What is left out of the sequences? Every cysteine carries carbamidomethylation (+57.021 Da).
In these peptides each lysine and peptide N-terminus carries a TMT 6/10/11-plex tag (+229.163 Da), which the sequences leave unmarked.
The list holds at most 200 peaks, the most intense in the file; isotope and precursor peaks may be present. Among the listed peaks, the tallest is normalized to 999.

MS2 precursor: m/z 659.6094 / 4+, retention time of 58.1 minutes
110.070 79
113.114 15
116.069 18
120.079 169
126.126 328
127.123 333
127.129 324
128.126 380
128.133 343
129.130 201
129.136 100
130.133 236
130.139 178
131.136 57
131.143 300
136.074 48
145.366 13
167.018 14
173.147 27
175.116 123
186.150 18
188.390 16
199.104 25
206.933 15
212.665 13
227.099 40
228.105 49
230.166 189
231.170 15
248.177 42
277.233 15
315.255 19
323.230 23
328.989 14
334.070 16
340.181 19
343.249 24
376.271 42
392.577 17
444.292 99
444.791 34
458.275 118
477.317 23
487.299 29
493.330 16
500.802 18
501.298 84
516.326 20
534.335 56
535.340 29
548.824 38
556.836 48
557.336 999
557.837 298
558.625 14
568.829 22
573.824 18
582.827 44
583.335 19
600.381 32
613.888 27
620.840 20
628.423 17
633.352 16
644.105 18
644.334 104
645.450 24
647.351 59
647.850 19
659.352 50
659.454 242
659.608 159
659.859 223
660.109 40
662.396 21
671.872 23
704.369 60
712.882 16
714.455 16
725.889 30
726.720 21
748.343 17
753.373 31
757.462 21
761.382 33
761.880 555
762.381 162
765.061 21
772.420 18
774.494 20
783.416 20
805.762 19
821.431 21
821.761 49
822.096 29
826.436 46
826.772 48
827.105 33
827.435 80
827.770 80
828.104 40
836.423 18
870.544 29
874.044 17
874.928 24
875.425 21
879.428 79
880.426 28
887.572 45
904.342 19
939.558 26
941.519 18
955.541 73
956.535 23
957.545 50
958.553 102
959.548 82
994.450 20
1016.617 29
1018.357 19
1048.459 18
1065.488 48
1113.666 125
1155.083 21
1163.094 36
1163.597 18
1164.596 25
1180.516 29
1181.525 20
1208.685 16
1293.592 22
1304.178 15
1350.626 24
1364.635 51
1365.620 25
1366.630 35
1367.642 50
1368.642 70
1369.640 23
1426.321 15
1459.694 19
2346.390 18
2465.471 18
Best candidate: LDADKYENDPELEKIR
Estimated probability: 99%
Mods: only the fixed ones | Monoisotopic mass: 2634.4473 Da | Intensity explained: 70% | Cleavages seen: 14 of 15 | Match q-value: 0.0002 | Observed mass: 2634.408 Da | Stretches of unproven order: A3-D4
Matched peaks: 175.116 = y1 | 645.450 = y3 | 323.230 = y3 2+ | 774.494 = y4 | 887.572 = y5 | 444.292 = y5 2+ | 1016.617 = y6 | 1113.666 = y7 | 557.336 = y7 2+ | 671.872 = y9 2+ | 726.720 = y14 3+ | 765.061 = y15 3+ | 343.249 = b1 | 458.275 = b2 | 644.334 = b4 | 501.298 = b5 2+ | 582.827 = b6 2+ | 647.351 = b7 2+ | 704.369 = b8 2+ | 761.880 = b9 2+ | 874.928 = b11 2+ | 783.416 = b14 3+ | 628.423 = y3-NH3 | 757.462 = y4-NH3 | 870.544 = y5-NH3 | 548.824 = y7-NH3 2+ | 573.824 = b6-H2O 2+ | 753.373 = b9-NH3 2+ | 315.255 = a1 | 659.608 = precursor 4+ | 199.104 = internal PE-CO | 227.099 = internal PE | 340.181 = internal PEL | 487.299 = internal EK | 600.381 = internal LEK | 939.558 = internal PELEKI | 136.074 = Y immonium | 230.166 = tag ion | 126.126 = reporter | 127.123 = reporter | 127.129 = reporter | 128.126 = reporter | 128.133 = reporter | 129.130 = reporter | 129.136 = reporter | 130.133 = reporter | 130.139 = reporter | 131.136 = reporter | 131.143 = reporter | 231.170 = tag ion isotope | 444.791 = y5 2+ isotope | 557.837 = y7 2+ isotope | 647.850 = b7 2+ isotope | 659.859 = precursor 4+ isotope | 660.109 = precursor 4+ 2nd isotope | 762.381 = b9 2+ isotope | 875.425 = b11 2+ isotope

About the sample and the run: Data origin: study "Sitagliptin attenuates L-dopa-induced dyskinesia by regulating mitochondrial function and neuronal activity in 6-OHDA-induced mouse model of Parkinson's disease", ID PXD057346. The material is from Mus musculus. Peptides were produced with trypsin as the protease. Peptides were fragmented with HCD and the spectra were recorded on Orbitrap Exploris 240.